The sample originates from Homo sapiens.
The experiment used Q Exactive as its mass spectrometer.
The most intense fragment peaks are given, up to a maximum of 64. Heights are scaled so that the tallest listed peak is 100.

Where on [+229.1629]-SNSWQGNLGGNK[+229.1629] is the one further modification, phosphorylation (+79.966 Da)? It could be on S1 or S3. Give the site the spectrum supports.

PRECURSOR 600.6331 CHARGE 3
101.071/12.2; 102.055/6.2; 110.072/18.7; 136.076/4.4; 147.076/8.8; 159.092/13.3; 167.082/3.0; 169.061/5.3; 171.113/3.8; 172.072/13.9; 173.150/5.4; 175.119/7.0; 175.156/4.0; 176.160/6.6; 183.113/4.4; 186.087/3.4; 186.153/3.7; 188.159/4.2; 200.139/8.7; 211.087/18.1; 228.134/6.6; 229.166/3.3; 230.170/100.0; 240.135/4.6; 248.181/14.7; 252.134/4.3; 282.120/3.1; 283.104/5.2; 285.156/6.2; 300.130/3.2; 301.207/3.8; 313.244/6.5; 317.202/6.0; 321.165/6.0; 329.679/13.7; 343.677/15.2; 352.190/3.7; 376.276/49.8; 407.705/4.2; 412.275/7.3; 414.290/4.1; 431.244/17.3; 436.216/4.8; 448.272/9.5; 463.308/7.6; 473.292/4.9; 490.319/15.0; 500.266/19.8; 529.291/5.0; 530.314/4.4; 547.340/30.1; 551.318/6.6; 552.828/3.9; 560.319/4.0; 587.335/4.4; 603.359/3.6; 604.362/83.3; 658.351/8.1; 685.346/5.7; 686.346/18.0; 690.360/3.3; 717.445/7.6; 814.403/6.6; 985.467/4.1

When tested against b1 at 317.202 and b2 at 431.244, the placement at S3 holds and the placement at S1 does not. The site turns out to be S3: [+229.1629]-SNS[+79.9663]WQGNLGGNK[+229.1629].

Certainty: 99%
Assignments: 376.276 y1 | 490.319 y2 | 547.340 y3 | 604.362 y4 | 717.445 y5 | 317.202 b1 | 431.244 b2 | 473.292 y2-NH3 | 530.314 y3-NH3 | 587.335 y4-NH3 | 500.266 b3-H3PO4 | 686.346 b4-H3PO4 | 814.403 b5-H3PO4 | 985.467 b7-H3PO4 | 171.113 internal-LG | 172.072 internal-GN | 186.087 internal-QG | 200.139 internal-NL-CO | 228.134 internal-NL | 285.156 internal-GNL | 300.130 internal-QGN | 101.071 Imm-Q | 159.092 Imm-W | 230.170 intact tag